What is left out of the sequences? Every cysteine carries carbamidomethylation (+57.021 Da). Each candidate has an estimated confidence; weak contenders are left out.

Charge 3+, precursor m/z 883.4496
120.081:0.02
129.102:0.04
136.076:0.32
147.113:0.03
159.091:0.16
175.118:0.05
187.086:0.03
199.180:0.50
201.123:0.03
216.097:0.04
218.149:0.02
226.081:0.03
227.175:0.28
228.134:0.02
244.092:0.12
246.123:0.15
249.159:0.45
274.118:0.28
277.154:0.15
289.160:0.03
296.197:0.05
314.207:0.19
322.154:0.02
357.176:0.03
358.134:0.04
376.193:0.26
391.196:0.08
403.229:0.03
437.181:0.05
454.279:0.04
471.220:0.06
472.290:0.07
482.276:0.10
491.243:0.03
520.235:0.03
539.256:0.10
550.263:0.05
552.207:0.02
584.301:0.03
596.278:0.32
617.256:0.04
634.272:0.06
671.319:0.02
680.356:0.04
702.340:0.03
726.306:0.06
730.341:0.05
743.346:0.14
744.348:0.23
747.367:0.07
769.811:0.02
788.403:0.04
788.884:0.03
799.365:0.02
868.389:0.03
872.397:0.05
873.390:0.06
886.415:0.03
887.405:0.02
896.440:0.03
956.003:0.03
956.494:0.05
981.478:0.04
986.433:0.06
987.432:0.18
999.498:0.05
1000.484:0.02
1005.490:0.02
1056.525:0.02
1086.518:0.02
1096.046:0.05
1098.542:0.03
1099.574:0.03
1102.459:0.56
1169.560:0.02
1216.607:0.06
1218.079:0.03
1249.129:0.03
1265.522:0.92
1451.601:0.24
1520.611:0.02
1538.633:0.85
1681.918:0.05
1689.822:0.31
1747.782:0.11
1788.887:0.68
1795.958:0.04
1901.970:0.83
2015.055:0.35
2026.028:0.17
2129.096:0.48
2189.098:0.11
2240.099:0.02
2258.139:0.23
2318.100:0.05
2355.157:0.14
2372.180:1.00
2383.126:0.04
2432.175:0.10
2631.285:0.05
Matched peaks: 129.102: y1-H2O; 136.076: immonium Y; 147.113: y1; 199.180: internal LI-CO; 201.123: y2-NH3; 216.097: internal NT; 218.149: y2; 226.081: internal NE-H2O; 227.175: internal LI; 228.134: internal IN; 244.092: internal NE; 249.159: a2; 277.154: b2; 357.176: internal INE; 358.134: internal NEN; 391.196: b3; 403.229: y4; 471.220: internal INEN; 520.235: b4; 617.256: b5-NH3; 680.356: y12++; 730.341: b6-NH3; 747.367: b6; 1056.525: b9-NH3; 1099.574: y10-H2O; 1689.822: y15; 1788.887: y16; 1901.970: y17; 2015.055: y18; 2129.096: y19; 2258.139: y20; 2355.157: y21-NH3; 2372.180: y21
Peptide call: YINENLIVNTDELGRDCLINAAK, confident
Modifications: only the fixed ones
Chemical formula: C113H186N32O39S
Error: -0.2 ppm
Explained intensity: 48%
Bonds covered: 11 of 22
Observed mass: 2647.327 Da

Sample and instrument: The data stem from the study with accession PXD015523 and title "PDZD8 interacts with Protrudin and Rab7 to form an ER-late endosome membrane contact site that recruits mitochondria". The specimen is from Homo sapiens. Experimental condition: strain: HCT116; material: cells; treatment: DSP crosslinking; extract: immunoprecipitation, on-bead tryptic digest. The proteins underwent trypsin digestion. What were the spectra measured on? Q Exactive Plus. Peaks come from MaxQuant's processed lists, in which most multiply charged fragments are given as 1+.